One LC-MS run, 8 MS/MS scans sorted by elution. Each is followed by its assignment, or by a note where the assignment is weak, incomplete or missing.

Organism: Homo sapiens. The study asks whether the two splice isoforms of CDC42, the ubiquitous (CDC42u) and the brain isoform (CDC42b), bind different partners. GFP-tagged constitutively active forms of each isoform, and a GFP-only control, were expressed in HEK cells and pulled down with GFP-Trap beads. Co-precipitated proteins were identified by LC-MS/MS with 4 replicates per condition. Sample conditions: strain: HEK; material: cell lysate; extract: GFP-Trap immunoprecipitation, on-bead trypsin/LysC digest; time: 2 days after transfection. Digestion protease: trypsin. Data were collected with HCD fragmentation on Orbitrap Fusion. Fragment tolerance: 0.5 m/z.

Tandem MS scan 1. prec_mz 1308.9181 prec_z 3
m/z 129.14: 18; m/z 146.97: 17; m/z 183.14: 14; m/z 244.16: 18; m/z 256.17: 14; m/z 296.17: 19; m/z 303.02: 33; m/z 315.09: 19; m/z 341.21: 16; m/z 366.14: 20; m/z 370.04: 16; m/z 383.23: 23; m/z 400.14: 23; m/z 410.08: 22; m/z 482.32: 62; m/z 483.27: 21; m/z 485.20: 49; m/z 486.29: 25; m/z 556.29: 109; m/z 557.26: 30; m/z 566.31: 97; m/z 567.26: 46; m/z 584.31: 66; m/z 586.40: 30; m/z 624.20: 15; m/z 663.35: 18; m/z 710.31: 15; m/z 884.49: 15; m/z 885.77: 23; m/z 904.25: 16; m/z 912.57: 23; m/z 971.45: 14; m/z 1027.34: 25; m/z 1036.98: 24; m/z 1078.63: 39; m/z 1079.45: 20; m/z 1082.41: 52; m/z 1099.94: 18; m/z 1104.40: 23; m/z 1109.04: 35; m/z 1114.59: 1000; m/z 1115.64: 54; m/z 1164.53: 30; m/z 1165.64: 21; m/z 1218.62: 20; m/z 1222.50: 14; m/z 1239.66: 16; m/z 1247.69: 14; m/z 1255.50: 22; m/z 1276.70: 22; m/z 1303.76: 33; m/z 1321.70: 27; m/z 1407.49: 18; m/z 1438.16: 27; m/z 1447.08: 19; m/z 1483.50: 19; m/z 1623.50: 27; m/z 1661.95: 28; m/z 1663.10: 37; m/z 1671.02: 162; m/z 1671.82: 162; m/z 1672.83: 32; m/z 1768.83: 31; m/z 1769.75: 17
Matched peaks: a5 at 400.14, b5-18 at 410.08, b6 at 485.20, a7 at 556.29, b7-18 at 566.31, b7-18 iso1 at 567.26, b7 at 584.31, y18^2 at 1036.98, b23-18^2 or y30^3 at 1114.59, y30^2 at 1671.02
Matches:
1) AGLGEGVPPGNYGNYGYANSGYSACEEENERLTESLR with an M+1 precursor (very low)
2) AGLGEGVPPGNYGNYGYANSGYSACEEEN[+0.9840]ERLTESLR (very low)

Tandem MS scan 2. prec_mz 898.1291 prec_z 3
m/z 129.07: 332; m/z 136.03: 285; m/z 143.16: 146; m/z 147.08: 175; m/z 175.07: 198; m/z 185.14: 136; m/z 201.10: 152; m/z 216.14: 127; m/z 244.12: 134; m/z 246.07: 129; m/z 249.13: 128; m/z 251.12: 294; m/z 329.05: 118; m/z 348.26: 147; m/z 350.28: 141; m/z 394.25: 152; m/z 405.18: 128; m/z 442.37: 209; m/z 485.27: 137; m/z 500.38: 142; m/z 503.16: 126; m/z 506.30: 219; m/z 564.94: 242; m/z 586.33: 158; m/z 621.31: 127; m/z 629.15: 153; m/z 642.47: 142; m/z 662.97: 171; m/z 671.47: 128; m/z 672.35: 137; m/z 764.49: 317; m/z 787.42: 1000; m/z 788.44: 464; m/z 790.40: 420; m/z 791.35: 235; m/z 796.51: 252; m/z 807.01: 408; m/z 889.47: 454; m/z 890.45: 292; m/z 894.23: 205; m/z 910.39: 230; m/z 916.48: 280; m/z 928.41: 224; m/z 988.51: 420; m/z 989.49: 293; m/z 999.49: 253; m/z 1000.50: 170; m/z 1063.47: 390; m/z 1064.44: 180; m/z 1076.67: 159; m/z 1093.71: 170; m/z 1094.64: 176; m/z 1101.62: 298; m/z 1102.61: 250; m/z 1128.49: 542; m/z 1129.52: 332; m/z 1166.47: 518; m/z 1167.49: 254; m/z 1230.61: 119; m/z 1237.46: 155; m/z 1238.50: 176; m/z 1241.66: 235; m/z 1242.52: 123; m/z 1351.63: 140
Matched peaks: Y immonium at 136.03, y1 at 175.07, b2 at 251.12, b3 at 350.28, y3 at 405.18, b13-18^2 at 787.42, y7 at 790.40, y7 iso1 at 791.35, b13^2 at 796.51, y8 at 889.47, y8 iso1 at 890.45, y9 at 988.51, y9 iso1 at 989.49, y10 at 1101.62, y10 iso1 at 1102.61
Matches:
1) IHVGYKDLMENYQIVVSNLATER (fairly high)
Monoisotopic mass: 2691.3690 Da | Error: -1.3 ppm

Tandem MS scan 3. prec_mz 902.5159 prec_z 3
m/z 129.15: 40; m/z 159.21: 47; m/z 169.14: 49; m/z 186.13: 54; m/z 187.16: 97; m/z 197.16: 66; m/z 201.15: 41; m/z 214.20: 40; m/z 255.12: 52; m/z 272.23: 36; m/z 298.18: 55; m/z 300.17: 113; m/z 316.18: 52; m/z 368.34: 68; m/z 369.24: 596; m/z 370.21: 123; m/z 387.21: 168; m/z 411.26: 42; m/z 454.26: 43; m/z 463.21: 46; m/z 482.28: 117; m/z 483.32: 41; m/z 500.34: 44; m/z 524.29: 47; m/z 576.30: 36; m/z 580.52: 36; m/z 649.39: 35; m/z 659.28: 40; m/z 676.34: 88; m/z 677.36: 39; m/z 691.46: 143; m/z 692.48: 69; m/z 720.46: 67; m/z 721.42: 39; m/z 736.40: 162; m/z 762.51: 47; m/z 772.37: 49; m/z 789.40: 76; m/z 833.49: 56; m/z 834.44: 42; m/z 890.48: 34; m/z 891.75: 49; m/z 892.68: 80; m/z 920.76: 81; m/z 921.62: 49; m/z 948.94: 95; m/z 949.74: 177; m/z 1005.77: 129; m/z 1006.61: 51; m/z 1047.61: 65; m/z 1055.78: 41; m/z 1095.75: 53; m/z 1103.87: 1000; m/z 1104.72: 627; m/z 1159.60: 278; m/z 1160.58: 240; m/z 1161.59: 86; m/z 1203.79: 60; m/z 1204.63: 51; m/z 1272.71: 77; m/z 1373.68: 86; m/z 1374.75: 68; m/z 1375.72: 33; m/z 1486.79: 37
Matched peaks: b2-18 at 169.14, b2 at 187.16, y2-17 at 255.12, b3 at 300.17, y3 at 369.24, b4 at 387.21, b5-18 at 482.28, b5 at 500.34, y5-18 at 576.30, y11^2 at 580.52, y6 at 691.46, y6 iso1 at 692.48, y22^3 at 736.40, y7 at 762.51, y8 at 890.48, y18^2 at 920.76, y19^2 at 948.94, y20^2 at 1005.77, b22-18^2 at 1047.61, y22^2 at 1103.87, y11 at 1159.60, y11 iso1 at 1160.58, y24^2 at 1203.79, y12 at 1272.71, y13 at 1373.68, y13 iso1 at 1374.75, y14 at 1486.79
Matches:
1) N(deam)AISLPVIGGPQALTLPTAQAPPKPPR (medium)

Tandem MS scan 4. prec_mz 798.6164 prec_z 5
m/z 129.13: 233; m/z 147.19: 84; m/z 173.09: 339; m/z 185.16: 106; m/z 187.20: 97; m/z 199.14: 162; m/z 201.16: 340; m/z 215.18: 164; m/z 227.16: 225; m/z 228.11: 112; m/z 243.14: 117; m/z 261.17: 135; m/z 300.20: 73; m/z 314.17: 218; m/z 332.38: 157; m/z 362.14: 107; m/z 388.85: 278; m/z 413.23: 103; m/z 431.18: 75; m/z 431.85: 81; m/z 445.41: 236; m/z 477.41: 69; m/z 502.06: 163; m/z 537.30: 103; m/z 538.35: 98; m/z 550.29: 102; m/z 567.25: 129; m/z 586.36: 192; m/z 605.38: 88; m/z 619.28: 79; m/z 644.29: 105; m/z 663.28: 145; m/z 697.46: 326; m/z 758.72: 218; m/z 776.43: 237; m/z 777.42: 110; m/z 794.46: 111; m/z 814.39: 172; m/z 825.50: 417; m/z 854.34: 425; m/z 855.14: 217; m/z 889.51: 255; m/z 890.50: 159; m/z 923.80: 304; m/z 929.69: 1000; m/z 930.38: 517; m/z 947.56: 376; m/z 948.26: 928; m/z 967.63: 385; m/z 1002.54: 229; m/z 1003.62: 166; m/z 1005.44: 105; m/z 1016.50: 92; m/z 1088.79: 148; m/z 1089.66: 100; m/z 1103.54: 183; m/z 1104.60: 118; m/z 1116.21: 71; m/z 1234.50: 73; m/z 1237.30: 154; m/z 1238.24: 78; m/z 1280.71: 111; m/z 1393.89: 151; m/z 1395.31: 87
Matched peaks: y1-18 at 129.13, y1 at 147.19, a2 at 173.09, b2 at 201.16, y2-18 at 243.14, y2 at 261.17, b4 at 413.23, b14^2 at 758.72, y21^3 or y7-18 at 825.50, y22^3 at 854.34, y24^3 at 929.69, b18^2 at 947.56, y25^3 at 967.63, y21^2 at 1237.30, y22^2 at 1280.71, y24^2 at 1393.89
Matches:
1) ISPDTVLHLILPESPGSHEESREYSLEEVKELLNK with an M+1 precursor (low)

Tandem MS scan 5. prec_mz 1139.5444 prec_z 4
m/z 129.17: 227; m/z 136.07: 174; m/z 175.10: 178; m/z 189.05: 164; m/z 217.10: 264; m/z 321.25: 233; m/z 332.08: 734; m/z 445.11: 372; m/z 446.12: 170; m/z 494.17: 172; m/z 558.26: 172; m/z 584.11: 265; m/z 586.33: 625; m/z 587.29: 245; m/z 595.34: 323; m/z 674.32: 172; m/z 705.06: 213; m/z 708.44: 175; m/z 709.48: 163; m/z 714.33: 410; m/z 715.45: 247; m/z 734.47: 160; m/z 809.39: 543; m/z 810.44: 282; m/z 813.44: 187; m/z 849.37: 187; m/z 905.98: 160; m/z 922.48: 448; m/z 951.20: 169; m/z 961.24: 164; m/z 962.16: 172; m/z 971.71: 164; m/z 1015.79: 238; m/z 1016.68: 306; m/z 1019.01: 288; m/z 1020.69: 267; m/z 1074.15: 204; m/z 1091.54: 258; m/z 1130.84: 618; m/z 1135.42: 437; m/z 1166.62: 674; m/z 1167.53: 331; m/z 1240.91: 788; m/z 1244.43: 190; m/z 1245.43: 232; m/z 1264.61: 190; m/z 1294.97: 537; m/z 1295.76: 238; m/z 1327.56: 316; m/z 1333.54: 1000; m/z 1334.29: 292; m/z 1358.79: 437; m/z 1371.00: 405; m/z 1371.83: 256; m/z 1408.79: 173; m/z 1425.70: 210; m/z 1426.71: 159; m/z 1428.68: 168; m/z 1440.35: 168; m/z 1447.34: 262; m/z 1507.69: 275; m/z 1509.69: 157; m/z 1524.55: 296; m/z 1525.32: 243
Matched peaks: Y immonium at 136.07, y1 at 175.10, a2 at 189.05, b2 at 217.10, b3 at 332.08, b4 at 445.11, y4 at 494.17, b5 at 558.26, y5 at 595.34, b12^2 at 705.06, y6 at 708.44, y7 at 809.39, y7 iso1 at 810.44, b22^3 at 849.37, y8 at 922.48, y26^3 at 1016.68, y10 at 1166.62, y10 iso1 at 1167.53, y33^3 at 1294.97, y23^2 at 1358.79, y35^3 at 1371.00, y24^2 at 1440.35, b13 at 1507.69, y26^2 at 1524.55
Matches:
1) SEDLLDYGPFRDVPAYSQDTFKVHYENNSPFLTITSMTR with an M+1 precursor (fairly high)
Monoisotopic mass: 4553.1485 Da

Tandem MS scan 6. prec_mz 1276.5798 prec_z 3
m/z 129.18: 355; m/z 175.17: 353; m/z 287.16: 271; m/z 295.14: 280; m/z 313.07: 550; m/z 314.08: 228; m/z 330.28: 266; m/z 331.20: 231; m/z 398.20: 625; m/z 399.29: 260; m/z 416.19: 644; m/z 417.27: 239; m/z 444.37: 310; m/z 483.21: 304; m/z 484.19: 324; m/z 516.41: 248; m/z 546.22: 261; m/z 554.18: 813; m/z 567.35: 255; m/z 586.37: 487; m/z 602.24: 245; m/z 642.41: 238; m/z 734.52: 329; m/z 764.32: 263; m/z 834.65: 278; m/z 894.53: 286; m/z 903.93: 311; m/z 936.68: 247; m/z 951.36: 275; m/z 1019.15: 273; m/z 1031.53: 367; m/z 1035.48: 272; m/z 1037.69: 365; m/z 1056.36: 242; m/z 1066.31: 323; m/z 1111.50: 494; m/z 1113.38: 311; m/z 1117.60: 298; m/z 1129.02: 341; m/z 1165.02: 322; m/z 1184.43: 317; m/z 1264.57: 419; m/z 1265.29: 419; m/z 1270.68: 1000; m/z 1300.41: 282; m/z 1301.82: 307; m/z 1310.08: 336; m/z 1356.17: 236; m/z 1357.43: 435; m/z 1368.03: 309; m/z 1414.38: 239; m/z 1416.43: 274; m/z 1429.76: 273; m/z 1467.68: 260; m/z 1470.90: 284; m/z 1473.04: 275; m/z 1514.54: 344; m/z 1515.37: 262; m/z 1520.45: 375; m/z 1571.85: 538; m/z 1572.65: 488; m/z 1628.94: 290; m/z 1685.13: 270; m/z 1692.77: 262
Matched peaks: y1 at 175.17, b4-18 at 313.07, b5 or b10^2 at 444.37, b6-18 at 483.21, y8^2 at 516.41, b7-18 at 554.18, y5-17 at 602.24, y12^2 at 734.52, y7 at 894.53, b18^2 at 951.36, y8 at 1031.53, y17^2 at 1037.69, y29^3 at 1129.02, p-18^3 at 1270.68, y21^2 at 1300.41, y22^2 at 1357.43, y23^2 at 1414.38, y12 or b27^2 at 1467.68, y25^2 at 1514.54, y27^2 at 1628.94, y29^2 at 1692.77
Matches:
1) EGSGIGAIDSNLDWSHN(deam)FTNMLGYTDHQFTELTR (medium)
2) EGSGIGAIDSNLDWSHNFTN(deam)MLGYTDHQFTELTR (very low)
The peaks do not settle the modification site.

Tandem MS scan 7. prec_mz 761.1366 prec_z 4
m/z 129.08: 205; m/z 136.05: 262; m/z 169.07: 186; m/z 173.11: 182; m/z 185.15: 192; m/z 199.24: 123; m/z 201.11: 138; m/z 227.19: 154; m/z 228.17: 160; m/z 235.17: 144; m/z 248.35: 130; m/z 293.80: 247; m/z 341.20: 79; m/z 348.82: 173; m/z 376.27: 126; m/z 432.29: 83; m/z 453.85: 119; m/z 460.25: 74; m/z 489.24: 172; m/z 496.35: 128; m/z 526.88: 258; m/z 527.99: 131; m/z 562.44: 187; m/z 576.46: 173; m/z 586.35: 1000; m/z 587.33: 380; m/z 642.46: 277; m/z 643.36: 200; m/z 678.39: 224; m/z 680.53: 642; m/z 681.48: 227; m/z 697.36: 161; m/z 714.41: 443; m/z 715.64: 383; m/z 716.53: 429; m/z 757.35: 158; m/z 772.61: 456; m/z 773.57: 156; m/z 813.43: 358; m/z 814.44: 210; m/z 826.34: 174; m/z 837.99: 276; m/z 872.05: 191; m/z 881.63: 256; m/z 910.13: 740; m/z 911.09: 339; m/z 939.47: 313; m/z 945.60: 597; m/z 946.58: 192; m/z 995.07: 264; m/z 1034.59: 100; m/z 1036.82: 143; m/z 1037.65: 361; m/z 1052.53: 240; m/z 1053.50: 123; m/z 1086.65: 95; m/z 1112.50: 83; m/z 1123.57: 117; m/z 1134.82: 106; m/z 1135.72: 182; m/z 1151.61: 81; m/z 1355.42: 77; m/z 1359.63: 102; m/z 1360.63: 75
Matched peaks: y1-18 at 129.08, Y immonium at 136.05, b2 at 235.17, y2 at 248.35, y3 at 376.27, b10^2 at 576.46, y13^2 at 680.53, y15^2 at 772.61, b7 at 826.34, y16^2 at 837.99, y17^2 at 881.63, y18^2 at 910.13, b8 at 939.47, y19^2 at 945.60, y20^2 at 995.07, b9-18 at 1034.59, b9 at 1052.53, b9 iso1 at 1053.50, b10 at 1151.61, y13 at 1359.63, y13 iso1 at 1360.63
Matches:
1) YADTLFDILVAGSMLAPGGTRIDDGDKTK with an M+1 precursor (low)

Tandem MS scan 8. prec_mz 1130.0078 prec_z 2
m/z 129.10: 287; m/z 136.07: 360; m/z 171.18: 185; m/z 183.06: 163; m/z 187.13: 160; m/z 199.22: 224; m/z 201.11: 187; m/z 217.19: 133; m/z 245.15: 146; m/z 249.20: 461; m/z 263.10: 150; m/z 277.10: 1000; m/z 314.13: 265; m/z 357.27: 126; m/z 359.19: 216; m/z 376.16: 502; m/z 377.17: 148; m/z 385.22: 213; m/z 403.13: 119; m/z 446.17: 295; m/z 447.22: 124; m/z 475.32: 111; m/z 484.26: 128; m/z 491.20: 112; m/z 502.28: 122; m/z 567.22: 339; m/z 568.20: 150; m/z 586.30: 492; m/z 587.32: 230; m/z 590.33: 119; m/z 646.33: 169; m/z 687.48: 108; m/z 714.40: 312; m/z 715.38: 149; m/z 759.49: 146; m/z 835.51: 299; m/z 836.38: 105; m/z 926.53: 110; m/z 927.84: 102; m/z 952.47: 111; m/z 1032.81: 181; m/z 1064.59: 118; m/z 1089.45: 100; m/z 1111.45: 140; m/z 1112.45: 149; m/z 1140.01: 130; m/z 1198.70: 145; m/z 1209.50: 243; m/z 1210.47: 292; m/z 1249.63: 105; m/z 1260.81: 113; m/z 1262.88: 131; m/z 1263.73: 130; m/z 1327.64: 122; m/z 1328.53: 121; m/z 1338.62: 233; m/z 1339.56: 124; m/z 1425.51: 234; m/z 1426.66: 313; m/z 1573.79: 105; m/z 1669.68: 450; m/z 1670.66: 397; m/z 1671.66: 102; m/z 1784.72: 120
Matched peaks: Y immonium at 136.07, y2-17 at 245.15, a2 at 249.20, b2 at 277.10, y3 at 359.19, b3 at 376.16, b3 iso1 at 377.17, y4 at 446.17, b4 at 475.32, b5 at 590.33, y6 at 646.33, b6 at 687.48, y7 at 759.49, y15^2 at 835.51, y19-18^2 at 1064.59, y10-17 at 1089.45, y11 at 1209.50, y12 at 1338.62, y12 iso1 at 1339.56, y13 at 1425.51, y15 at 1669.68, y15 iso1 at 1670.66, y16 at 1784.72
Matches:
1) IYVVDPFSECCM[+15.9949]D[-18.0106]ISLSPSR (very low)